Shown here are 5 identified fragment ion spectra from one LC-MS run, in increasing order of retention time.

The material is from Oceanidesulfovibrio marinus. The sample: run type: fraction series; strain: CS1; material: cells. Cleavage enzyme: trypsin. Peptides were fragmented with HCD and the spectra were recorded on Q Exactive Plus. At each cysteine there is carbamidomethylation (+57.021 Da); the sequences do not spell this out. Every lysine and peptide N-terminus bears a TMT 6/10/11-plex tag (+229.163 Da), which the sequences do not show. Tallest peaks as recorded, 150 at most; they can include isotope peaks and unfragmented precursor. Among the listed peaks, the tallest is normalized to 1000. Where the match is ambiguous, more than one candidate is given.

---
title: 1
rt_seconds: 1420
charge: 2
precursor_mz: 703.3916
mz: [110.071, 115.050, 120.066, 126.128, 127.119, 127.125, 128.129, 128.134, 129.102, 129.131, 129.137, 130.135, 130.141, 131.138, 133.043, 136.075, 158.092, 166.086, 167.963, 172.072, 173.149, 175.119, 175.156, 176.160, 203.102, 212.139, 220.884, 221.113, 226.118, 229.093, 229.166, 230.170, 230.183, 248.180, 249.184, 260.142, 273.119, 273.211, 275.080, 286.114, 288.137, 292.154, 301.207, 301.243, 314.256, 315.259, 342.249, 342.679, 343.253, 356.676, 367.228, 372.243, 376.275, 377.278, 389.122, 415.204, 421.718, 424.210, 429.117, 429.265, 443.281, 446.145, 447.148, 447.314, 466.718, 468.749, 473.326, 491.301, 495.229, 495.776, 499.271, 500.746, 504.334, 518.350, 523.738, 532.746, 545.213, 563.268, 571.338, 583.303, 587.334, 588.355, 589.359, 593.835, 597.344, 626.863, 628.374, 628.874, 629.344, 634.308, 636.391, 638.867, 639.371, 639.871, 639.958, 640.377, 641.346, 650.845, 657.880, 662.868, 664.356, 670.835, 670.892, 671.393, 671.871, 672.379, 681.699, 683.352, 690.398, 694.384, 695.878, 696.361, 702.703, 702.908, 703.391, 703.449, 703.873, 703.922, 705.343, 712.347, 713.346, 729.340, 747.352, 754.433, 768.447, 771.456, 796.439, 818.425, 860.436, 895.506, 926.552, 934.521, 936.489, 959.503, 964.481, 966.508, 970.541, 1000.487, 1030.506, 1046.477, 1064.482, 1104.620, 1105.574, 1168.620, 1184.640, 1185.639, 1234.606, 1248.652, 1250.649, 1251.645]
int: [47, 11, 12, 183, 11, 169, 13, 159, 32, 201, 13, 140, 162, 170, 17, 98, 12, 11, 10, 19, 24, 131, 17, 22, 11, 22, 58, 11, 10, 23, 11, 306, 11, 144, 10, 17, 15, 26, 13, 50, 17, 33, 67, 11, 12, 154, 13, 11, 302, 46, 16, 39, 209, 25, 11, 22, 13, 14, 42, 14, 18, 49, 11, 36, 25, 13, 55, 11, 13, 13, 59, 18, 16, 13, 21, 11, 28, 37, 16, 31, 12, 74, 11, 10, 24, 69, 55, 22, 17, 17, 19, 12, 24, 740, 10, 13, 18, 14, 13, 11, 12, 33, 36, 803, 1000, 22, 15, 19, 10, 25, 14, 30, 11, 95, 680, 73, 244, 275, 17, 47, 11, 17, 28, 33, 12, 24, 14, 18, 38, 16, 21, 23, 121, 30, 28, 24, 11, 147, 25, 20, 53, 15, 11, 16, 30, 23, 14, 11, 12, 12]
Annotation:
tag reporter	126.128
tag reporter	127.119
tag reporter	127.125
tag reporter	128.129
tag reporter	128.134
tag reporter	129.131
tag reporter	129.137
tag reporter	130.135
tag reporter	130.141
tag reporter	131.138
intact tag	230.170
a1	273.211
b1	301.207
b2	372.243
y1	376.275
y1 isotope	377.278
b3	429.265
y2	491.301
y3	588.355
y3 isotope	589.359
b5-CH4SO	641.346
precursor-CH4SO^2+	671.393
precursor-H2O^2+	694.384
precursor^2+	703.391
b5	705.343
b6-CH4SO	754.433
b6	818.425
y6-H2O	959.503
b8-CH4SO	966.508
y7-CH4SO	970.541
b8	1030.506
y8	1105.574
Candidates, best first:
- AAGM(+15.99)ELPDK (fairly high, 90%)
Formula: C55[13C]8H106N12[15N]2O19S; Error: -0.1 ppm; Intensity explained: 39%; Protein match: Tungsten ABC transporter substrate-binding protein (DQK91_04890, A0A6P1ZKL6)
Looks chimeric with: AAAQTVYPK [z=2] - b3 443.281, y2 473.326, b4 571.338, y3 636.391, b6 771.456, b7 934.521

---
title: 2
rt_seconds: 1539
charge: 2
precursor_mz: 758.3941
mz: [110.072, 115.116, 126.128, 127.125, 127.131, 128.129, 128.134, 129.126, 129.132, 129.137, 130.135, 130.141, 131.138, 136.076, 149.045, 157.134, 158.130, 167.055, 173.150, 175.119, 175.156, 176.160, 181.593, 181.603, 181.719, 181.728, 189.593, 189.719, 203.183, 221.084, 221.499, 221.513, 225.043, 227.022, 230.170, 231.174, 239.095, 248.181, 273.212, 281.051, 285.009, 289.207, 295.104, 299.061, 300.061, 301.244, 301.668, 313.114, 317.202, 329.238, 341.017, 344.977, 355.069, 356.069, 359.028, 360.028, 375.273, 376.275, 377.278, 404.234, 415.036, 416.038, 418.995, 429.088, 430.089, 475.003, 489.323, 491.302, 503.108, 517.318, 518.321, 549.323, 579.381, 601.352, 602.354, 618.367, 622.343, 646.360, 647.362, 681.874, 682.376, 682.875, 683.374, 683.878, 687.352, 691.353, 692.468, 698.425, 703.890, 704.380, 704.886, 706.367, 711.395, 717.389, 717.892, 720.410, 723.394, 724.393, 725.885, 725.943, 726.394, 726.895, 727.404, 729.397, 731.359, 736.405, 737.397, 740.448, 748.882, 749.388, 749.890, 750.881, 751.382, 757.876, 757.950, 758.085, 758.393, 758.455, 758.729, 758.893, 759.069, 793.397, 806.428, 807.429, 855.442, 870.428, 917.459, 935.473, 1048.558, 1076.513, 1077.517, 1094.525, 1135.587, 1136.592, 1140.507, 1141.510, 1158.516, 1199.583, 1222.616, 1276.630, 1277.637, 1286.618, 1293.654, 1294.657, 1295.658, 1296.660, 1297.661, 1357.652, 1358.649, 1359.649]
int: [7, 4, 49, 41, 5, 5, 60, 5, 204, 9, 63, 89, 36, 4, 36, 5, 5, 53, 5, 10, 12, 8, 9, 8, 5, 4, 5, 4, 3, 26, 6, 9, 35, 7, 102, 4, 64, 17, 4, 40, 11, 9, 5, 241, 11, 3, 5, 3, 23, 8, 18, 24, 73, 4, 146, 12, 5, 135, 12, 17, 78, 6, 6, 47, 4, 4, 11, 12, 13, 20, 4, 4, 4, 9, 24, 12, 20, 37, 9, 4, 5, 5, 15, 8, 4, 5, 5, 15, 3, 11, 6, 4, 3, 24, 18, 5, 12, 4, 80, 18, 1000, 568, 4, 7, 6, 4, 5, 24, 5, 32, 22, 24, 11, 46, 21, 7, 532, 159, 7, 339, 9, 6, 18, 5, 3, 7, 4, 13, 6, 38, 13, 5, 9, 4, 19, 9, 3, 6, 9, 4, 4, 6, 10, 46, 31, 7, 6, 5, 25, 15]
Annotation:
tag reporter	126.128
tag reporter	127.125
tag reporter	127.131
tag reporter	128.129
tag reporter	128.134
tag reporter	129.126
tag reporter	129.132
tag reporter	129.137
tag reporter	130.135
tag reporter	130.141
tag reporter	131.138
intact tag	230.170
intact tag isotope	231.174
a1	289.207
b1	317.202
y1	376.275
y1 isotope	377.278
b2	404.234
a3	489.323
y2	491.302
b3	517.318
b3 isotope	518.321
a4	618.367
y3	622.343
b4	646.360
b4 isotope	647.362
y4-NH3	706.367
y4	723.394
y4 isotope	724.393
precursor-CH4SO^2+	726.394
precursor-CH4SO^2+ isotope	726.895
b5-CH4SO	729.397
precursor-H2O^2+	749.388
precursor-H2O^2+ isotope	749.890
precursor^2+	758.393
precursor^2+ isotope	758.893
b5	793.397
y5-CH4SO	806.428
y5-CH4SO isotope	807.429
y5	870.428
y6-CH4SO	935.473
y7-CH4SO	1048.558
b8-CH4SO	1076.513
b8-CH4SO isotope	1077.517
y8-CH4SO	1135.587
y8-CH4SO isotope	1136.592
b8	1140.507
b8 isotope	1141.510
y8	1199.583
Candidates, best first:
- SSLEM(+15.99)TMDK (fairly high, 90%)
Formula: C57[13C]8H112N12[15N]2O22S2; Error: +0.7 ppm; Intensity explained: 66%

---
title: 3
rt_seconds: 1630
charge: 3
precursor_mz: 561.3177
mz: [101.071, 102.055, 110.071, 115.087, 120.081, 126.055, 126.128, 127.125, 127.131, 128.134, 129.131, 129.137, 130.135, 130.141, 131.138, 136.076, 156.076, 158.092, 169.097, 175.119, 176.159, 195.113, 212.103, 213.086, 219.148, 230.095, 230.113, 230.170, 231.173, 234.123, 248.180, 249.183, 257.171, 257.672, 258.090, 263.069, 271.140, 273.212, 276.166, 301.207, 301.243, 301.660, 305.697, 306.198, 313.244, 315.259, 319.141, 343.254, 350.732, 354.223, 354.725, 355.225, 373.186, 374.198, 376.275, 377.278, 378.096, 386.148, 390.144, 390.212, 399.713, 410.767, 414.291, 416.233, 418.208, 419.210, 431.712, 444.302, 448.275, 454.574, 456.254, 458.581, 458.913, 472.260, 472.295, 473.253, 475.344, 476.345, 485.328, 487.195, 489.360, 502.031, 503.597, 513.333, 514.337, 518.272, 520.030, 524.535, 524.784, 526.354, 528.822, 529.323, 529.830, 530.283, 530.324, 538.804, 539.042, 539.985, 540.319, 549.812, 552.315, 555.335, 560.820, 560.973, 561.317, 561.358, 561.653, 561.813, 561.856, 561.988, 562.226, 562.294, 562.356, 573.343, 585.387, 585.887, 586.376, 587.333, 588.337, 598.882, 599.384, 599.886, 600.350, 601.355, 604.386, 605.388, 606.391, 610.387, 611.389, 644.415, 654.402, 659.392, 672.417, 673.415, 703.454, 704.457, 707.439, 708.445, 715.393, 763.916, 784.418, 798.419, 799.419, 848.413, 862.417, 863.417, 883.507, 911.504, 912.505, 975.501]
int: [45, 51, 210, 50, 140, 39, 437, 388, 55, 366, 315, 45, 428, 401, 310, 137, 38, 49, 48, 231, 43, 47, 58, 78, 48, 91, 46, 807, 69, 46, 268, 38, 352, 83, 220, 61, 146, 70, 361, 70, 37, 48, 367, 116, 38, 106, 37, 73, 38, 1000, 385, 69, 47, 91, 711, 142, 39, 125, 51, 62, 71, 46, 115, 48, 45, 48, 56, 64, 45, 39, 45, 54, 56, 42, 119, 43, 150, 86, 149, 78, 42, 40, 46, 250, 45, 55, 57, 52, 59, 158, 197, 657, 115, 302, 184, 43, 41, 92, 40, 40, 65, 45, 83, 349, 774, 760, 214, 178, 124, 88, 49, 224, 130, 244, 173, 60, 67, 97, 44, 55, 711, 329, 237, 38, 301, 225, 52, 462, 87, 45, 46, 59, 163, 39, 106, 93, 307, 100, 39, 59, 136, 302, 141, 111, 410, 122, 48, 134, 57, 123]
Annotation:
imm H	110.071
tag reporter	126.128
tag reporter	127.125
tag reporter	127.131
tag reporter	128.134
tag reporter	129.131
tag reporter	129.137
tag reporter	130.135
tag reporter	130.141
tag reporter	131.138
intact tag	230.170
intact tag isotope	231.173
y2^2+	257.171
y2^2+ isotope	257.672
a1	273.212
b1	301.207
y3^2+	305.697
y3^2+ isotope	306.198
y4^2+	354.223
y4^2+ isotope	354.725
y4^2+ 2nd isotope	355.225
y1	376.275
y1 isotope	377.278
int. DM(+15.99)D	378.096
y5^2+	410.767
b2	414.291
b3	485.328
y2	513.333
y2 isotope	514.337
precursor-CH4SO^3+	539.985
precursor-CH4SO^3+ isotope	540.319
precursor^3+	561.317
precursor^3+ isotope	561.653
precursor^3+ 2nd isotope	561.988
b4	600.350
b4 isotope	601.355
y3	610.387
y3 isotope	611.389
y4	707.439
y4 isotope	708.445
b6-CH4SO	798.419
b6-CH4SO isotope	799.419
b6	862.417
b6 isotope	863.417
b7-CH4SO	911.504
b7-CH4SO isotope	912.505
b7	975.501
Candidates, best first:
- ALADM(+15.99)DLPPHK (high, 99%)
Formula: C69[13C]8H126N16[15N]2O21S; Error: +2.3 ppm; Intensity explained: 50%

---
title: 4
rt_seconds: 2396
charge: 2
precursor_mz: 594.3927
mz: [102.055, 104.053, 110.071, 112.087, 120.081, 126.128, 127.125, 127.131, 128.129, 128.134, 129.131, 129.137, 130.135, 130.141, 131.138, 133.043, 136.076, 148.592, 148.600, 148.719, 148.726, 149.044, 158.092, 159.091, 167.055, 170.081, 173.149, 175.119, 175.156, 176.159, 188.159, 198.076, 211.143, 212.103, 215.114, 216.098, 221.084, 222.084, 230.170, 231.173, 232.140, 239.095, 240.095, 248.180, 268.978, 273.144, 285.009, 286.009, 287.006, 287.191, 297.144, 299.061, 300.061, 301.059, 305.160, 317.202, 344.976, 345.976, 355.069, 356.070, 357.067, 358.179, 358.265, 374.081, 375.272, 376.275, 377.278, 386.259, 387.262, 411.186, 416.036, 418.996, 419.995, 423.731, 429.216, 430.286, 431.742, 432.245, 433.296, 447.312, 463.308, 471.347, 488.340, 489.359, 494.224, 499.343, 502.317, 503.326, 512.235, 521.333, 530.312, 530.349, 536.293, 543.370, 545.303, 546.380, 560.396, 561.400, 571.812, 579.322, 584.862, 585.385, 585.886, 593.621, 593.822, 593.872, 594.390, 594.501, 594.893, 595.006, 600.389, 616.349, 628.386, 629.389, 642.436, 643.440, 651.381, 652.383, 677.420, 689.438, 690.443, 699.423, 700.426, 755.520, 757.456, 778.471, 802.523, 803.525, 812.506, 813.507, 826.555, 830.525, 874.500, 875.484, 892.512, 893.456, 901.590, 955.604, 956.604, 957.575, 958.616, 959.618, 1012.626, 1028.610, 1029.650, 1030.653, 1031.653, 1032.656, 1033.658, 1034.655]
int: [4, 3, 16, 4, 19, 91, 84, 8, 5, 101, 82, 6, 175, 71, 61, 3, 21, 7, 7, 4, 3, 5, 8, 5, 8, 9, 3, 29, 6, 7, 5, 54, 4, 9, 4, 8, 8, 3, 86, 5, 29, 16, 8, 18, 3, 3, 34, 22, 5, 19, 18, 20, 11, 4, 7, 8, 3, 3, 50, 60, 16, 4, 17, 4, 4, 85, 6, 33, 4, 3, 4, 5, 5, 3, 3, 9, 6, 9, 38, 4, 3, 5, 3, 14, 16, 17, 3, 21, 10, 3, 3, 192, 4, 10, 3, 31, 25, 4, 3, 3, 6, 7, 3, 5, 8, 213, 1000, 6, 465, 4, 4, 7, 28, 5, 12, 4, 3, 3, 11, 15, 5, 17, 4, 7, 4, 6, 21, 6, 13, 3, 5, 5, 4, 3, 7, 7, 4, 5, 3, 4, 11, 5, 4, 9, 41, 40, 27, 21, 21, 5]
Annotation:
imm E	102.055
tag reporter	126.128
tag reporter	127.125
tag reporter	127.131
tag reporter	128.129
tag reporter	128.134
tag reporter	129.131
tag reporter	129.137
tag reporter	130.135
tag reporter	130.141
tag reporter	131.138
intact tag	230.170
intact tag isotope	231.173
b1	287.191
a2	358.265
y1	376.275
y1 isotope	377.278
b2	386.259
b2 isotope	387.262
a3	471.347
y2	489.359
b3	499.343
y3-NH3	543.370
y3	560.396
y3 isotope	561.400
precursor-H2O^2+	585.385
precursor-H2O^2+ isotope	585.886
precursor^2+	594.390
precursor^2+ isotope	594.893
a4	600.389
b4	628.386
b4 isotope	629.389
y4	689.438
y4 isotope	690.443
b5	699.423
b5 isotope	700.426
y5	802.523
y5 isotope	803.525
b6	812.506
b6 isotope	813.507
y6	901.590
Candidates, best first:
- GVLEALK (high, 99%)
Formula: C49[13C]8H100N10[15N]2O14; Error: +1.5 ppm; Intensity explained: 63%
Looks chimeric with: SIIVLAEGR [z=2] - y1 175.119, y2 232.140, b2 430.286, y5 545.303, b4 642.436, b5 755.520, y7 757.456, b6 826.555, b7 955.604, b8 1012.626

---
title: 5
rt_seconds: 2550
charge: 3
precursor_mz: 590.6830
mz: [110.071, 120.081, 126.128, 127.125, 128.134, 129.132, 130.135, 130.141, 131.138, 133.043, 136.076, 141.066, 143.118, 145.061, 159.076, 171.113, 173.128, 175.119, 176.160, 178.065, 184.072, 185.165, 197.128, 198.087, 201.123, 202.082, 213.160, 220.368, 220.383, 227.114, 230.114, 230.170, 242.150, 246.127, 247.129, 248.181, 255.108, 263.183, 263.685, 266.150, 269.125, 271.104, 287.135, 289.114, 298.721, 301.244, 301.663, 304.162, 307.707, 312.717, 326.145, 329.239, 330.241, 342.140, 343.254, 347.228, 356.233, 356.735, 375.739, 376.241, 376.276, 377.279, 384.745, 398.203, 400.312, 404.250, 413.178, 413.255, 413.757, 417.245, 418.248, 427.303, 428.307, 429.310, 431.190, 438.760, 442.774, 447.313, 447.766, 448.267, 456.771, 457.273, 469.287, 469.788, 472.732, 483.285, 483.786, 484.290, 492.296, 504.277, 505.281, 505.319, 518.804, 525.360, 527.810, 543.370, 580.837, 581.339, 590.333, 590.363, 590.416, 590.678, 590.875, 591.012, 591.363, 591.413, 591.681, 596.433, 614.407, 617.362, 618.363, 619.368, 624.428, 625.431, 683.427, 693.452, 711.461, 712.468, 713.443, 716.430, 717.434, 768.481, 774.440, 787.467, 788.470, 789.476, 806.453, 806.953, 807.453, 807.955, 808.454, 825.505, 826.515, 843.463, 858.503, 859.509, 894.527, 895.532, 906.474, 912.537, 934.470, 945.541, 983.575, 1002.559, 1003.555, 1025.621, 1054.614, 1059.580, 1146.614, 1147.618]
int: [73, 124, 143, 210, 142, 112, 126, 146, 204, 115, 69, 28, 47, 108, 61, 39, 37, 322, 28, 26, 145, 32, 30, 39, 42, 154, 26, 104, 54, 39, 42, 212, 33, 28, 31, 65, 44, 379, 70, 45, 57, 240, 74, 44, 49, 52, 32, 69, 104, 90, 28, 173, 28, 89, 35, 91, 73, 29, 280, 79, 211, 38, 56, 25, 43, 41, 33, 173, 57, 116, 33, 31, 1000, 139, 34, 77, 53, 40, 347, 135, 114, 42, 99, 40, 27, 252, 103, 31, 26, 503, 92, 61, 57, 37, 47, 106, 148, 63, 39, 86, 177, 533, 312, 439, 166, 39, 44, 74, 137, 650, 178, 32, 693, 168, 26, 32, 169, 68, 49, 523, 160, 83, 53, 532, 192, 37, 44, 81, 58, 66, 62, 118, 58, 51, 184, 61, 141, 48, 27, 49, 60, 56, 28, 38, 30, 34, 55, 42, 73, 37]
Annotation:
tag reporter	126.128
tag reporter	127.125
tag reporter	128.134
tag reporter	129.132
tag reporter	130.135
tag reporter	130.141
tag reporter	131.138
int. SA-H2O	141.066
int. AV-CO	143.118
int. SG	145.061
int. SA	159.076
int. AV	171.113
int. LS-CO	173.128
y1	175.119
int. SGG-H2O	184.072
int. VL-CO	185.165
int. VP	197.128
int. LS	201.123
int. SGG	202.082
int. VL	213.160
int. SAA	230.114
intact tag	230.170
int. AAV	242.150
y2-NH3	287.135
int. SGGS	289.114
a1	301.244
y2	304.162
b1	329.239
b1 isotope	330.241
int. PVSGG	398.203
a2	400.312
y3	417.245
y3 isotope	418.248
b2	428.307
b2 isotope	429.310
y4	504.277
y4 isotope	505.281
b3	525.360
precursor^3+	590.678
precursor^3+ isotope	591.012
a4	596.433
y5	617.362
y5 isotope	618.363
y5 2nd isotope	619.368
b4	624.428
b4 isotope	625.431
b5-H2O	693.452
b5	711.461
b5 isotope	712.468
y6	716.430
y6 isotope	717.434
b6	768.481
y7	787.467
y7 isotope	788.470
y7 2nd isotope	789.476
b7	825.505
b7 isotope	826.515
y8	858.503
y8 isotope	859.509
b8-H2O	894.527
b8-H2O isotope	895.532
b8	912.537
y9	945.541
b9	983.575
y10	1002.559
y10 isotope	1003.555
b10	1054.614
y11	1059.580
y12	1146.614
y12 isotope	1147.618
Candidates, best first:
- VVPVSGGSAAVLSIER (high, 99%)
Formula: C75[13C]4H137N20[15N]O24; Error: +1.2 ppm; Intensity explained: 61%; Protein match: Zinc metalloprotease (rseP, A0A6P1ZPC7)